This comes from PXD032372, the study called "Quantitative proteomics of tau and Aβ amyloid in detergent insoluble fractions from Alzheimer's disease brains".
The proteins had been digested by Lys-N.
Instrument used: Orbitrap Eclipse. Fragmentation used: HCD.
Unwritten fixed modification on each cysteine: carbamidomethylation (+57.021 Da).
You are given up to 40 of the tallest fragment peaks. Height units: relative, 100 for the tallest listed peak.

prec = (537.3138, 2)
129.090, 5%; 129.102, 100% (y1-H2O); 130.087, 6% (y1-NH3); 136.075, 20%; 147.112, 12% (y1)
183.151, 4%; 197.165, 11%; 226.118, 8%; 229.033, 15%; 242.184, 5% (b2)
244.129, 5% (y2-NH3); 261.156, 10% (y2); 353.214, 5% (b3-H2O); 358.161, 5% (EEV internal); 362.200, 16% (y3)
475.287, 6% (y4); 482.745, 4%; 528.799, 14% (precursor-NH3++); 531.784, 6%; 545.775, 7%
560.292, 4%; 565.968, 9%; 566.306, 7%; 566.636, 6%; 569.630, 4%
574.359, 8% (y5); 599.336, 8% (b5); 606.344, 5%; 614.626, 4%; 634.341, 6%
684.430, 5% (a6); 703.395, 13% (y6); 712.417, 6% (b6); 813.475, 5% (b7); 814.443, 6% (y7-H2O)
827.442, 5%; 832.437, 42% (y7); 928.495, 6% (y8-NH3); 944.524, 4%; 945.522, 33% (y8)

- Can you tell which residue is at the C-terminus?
  K, that is, lysine.

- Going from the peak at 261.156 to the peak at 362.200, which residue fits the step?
  gap=101.044; residue=threonine (T); residue mass=101.048

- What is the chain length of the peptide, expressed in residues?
  Its length is 9 residues.

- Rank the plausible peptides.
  {"KLEEVLTNK": "very high, 99%"}

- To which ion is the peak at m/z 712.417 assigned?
  m/z 712.417 is labelled b6, which refers to the first 6 residues (KLEEVL), charge 1+.

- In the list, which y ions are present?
  y1, y2, y3, y4, y5, y6, y7 and y8.

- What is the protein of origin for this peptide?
  Glutathione S-transferase omega-1 (GSTO1, P78417), residues 152 to 160.

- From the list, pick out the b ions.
  b2, b5, b6 and b7.